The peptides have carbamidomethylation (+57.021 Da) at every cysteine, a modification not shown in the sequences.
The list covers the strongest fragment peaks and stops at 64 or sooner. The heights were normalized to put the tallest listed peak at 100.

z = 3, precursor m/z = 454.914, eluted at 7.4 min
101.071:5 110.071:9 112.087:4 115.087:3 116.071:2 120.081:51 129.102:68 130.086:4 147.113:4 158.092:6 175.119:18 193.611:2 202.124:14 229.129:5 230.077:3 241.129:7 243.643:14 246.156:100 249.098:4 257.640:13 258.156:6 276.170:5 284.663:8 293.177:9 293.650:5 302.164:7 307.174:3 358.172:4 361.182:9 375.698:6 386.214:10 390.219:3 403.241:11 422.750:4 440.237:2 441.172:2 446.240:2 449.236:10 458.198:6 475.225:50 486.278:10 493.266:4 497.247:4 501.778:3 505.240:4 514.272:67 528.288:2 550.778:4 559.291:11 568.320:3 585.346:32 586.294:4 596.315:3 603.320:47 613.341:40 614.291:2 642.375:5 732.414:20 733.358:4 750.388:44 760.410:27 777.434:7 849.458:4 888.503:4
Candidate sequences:
#1 TRQQVFKNDAR [secure]
Modified residues: none
Elemental formula: C57H95N21O18
Monoisotopic mass: 1361.7164 Da
Precursor neutral mass: 1361.720 Da
Residues whose order the peaks leave open: T1-R2
Fragment annotation: 175.119 y1; 246.156 y2; 361.182 y3; 475.225 y4; 603.320 y5; 302.164 y5++; 750.388 y6; 375.698 y6++; 849.458 y7; 258.156 b2; 386.214 b3; 193.611 b3++; 514.272 b4; 257.640 b4++; 613.341 b5; 307.174 b5++; 760.410 b6; 888.503 b7; 501.778 b8++; 559.291 b9++; 158.092 y1-NH3; 229.129 y2-NH3; 458.198 y4-NH3; 586.294 y5-NH3; 293.650 y5-NH3++; 733.358 y6-NH3; 241.129 b2-NH3; 497.247 b4-NH3; 596.315 b5-NH3; 493.266 b8-NH3++; 550.778 b9-NH3++; 486.278 a4; 585.346 a5; 732.414 a6; 449.236 parent-NH3+++; 230.077 internal ND; 276.170 internal FK; 358.172 internal KND; 505.240 internal FKND; 101.071 immonium Q; 112.087 immonium R-NH3; 120.081 immonium F

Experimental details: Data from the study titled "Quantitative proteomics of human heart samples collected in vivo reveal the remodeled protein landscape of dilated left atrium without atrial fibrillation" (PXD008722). The biological source of the sample is Homo sapiens. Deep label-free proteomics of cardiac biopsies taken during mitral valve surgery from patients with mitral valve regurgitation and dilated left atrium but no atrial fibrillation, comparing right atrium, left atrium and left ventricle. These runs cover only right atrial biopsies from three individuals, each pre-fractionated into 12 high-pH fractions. Recorded for this sample: material: right atrium biopsy; clinical group: mitral valve regurgitation; fraction: 10. The protease used was trypsin. MS instrument: Q Exactive | fragmentation: HCD.